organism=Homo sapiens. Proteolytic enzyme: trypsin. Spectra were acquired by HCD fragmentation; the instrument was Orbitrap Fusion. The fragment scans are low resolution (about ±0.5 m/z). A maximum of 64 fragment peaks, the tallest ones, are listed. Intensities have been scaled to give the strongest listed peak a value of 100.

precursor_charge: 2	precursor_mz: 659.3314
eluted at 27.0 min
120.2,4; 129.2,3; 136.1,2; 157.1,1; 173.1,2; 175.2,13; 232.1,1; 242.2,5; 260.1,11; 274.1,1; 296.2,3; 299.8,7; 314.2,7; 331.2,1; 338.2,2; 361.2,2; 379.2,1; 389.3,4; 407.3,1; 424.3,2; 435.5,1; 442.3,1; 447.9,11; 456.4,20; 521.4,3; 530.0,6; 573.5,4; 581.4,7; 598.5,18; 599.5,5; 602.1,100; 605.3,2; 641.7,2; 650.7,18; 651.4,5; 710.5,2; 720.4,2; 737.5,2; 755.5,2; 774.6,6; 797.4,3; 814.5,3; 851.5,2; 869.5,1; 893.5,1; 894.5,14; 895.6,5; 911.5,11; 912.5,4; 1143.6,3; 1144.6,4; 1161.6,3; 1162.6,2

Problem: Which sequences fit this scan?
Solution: DGSFPSEPGLRR
Assignment confidence: firm

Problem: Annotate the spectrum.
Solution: 120.2 imm F, 157.1 y1-H2O, 173.1 b2, 175.2 y1, 232.1 a3, 242.2 b3-H2O, 260.1 b3, 314.2 y2-NH3, 331.2 y2, 389.3 b4-H2O, 456.4 y8++, 530.0 y9++, 573.5 y10++, 581.4 y5-NH3, 598.5 y5, 599.5 y5 13C, 602.1 y11++, 650.7 parent-H2O++, 710.5 y6-NH3, 720.4 b7, 797.4 y7-NH3, 814.5 y7, 893.5 y8-H2O, 894.5 y8-NH3, 895.6 y8-NH3 13C, 911.5 y8, 912.5 y8 13C, 1143.6 b11

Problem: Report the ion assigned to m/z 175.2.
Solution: The signal at m/z 175.2 corresponds to y1, namely the last residue (R), charge 1+.

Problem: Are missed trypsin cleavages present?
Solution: Cleavage was missed after R11, for a total of 1.